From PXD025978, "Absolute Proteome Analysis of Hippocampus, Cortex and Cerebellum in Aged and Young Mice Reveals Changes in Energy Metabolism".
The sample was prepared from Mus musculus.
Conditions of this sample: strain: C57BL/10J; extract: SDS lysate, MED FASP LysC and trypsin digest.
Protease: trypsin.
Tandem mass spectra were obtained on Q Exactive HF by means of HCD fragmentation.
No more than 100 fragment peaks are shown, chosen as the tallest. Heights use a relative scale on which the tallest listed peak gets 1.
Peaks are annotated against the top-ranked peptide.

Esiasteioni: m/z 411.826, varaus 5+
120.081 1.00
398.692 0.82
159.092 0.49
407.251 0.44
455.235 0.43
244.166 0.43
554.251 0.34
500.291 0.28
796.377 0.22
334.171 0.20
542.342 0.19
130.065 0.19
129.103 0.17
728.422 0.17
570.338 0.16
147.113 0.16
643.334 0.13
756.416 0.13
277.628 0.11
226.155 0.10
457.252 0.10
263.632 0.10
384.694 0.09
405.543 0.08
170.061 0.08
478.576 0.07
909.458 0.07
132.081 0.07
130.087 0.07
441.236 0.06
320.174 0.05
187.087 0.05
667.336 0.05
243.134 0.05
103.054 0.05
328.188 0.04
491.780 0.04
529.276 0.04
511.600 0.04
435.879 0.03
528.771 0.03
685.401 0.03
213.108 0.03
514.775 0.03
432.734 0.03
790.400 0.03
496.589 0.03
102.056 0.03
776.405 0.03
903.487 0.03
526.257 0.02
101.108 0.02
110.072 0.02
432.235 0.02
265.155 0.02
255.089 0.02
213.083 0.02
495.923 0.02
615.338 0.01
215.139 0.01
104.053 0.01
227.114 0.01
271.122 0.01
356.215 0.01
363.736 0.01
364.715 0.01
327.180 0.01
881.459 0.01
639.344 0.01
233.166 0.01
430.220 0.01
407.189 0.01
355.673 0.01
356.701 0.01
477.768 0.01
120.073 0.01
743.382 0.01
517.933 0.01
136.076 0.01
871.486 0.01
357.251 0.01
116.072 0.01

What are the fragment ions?
imm K at 101.108, imm E at 102.056, imm M at 104.053, imm H at 110.072, imm F at 120.081, y1-18 at 129.103, y1-17 at 130.087, y1 at 147.113, imm W at 159.092, LE-28 internal at 215.139, y2-18 at 226.155, LE internal at 243.134, y2 at 244.166, b2-17 at 271.122, b4(2+) at 277.628, b5(2+) at 334.171, y3 at 357.251, y6(2+) at 363.736, b6(2+) at 398.692, y7(2+) at 407.251, WSR internal at 430.220, b7(2+) at 455.235, SRVN internal at 457.252, y8-17(2+) at 491.780, b11(3+) at 495.923, y8(2+) at 500.291, a4 at 526.257, b8(2+) at 528.771, b8(2+) M+1 at 529.276, b4 at 554.251, a5 at 639.344, b5 at 667.336, b11(2+) at 743.382, b6 at 796.377, b7 at 909.458

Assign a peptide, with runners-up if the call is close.
MREHLELFWSRVNIPK
Match confidence: 99%

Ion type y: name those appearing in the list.
y1, y2, y3, y6, y7 and y8.

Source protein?
Clathrin heavy chain 1 (Cltc, Q68FD5), residues 1332 to 1347 (other genes whose proteins hold it: 1).